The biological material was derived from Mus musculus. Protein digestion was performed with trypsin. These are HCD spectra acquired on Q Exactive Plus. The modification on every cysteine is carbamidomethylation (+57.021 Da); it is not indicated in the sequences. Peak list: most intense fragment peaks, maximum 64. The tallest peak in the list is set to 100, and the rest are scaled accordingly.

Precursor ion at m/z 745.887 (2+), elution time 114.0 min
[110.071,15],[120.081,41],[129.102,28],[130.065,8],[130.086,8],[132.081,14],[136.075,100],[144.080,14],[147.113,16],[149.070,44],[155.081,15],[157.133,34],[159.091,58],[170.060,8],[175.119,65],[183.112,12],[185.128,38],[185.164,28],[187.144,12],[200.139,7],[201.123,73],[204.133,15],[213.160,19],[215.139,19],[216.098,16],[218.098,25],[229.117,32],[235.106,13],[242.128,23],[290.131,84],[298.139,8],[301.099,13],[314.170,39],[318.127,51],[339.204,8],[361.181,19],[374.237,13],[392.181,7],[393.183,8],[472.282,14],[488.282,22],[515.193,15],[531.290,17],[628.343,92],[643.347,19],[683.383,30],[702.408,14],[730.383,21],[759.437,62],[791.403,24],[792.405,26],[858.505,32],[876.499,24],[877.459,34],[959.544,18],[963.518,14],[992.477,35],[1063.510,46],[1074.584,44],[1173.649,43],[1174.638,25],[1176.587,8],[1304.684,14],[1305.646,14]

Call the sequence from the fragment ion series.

The neutral mass is 1489.759 Da for the 2+ precursor at m/z 745.887.

y series, reading in from the C-terminus, initial value water plus a proton (19.018):
y1 147.113: +128.095 = K
y2 204.133: +57.020 = G
y4 374.237: +170.104 = possibly A + V, or G + L/I (order not shown)
y5 488.282: +114.045 = N
y7 702.408: +214.126 = possibly L/I + T (order not shown)
y8 759.437: +57.029 = G
y9 858.505: +99.068 = V
y10 959.544: +101.039 = T
y11 1074.584: +115.040 = D
y12 1173.649: +99.065 = V
y13 1304.684: +131.035 = M
From the last y ion up to MH+: 186.08 = W

These steps get as far as WMVDTVG{214.126}N{170.104}GK, leaving the gaps open.

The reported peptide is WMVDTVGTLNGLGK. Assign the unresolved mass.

TL weighs 214.132, for the gap of 214.126.
GL weighs 170.106, for the gap of 170.104.
The peptide's calculated mass is 1489.760 Da.

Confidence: 0.99
Peak labels: {"y1 +K": 147.113, "y2 +G": 204.133, "y4 +GL": 374.237, "y5 +N": 488.282, "y7 +TL": 702.408, "y8 +G": 759.437, "y9 +V": 858.505, "y10 +T": 959.544, "y11 +D": 1074.584, "y12 +V": 1173.649, "y13 +M": 1304.684, "b2 +WM": 318.127, "y1-H2O": 129.102, "y1-NH3": 130.086, "a2": 290.131, "Imm-W": 159.091}